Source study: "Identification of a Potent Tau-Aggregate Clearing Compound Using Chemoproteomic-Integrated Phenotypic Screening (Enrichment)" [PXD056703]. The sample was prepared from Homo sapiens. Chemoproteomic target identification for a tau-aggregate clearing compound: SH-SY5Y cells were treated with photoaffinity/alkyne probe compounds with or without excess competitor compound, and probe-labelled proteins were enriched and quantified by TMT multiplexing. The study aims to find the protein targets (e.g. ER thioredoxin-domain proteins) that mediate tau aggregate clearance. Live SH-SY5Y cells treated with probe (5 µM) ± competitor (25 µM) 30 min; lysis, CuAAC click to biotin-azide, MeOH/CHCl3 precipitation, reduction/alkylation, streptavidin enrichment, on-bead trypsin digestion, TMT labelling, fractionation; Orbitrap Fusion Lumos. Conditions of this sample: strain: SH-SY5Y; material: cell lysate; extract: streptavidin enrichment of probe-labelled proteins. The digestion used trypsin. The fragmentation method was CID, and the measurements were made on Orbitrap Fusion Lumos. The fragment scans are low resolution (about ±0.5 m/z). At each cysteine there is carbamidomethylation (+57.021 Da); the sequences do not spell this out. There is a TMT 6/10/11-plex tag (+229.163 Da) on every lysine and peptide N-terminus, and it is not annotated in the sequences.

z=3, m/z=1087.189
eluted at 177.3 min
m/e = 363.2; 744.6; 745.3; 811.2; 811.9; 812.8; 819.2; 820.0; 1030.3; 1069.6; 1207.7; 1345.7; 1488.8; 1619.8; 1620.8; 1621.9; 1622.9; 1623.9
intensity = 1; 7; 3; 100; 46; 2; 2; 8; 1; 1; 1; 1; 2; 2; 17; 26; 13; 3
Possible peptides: no reliable match
Observed mass: 3258.545 Da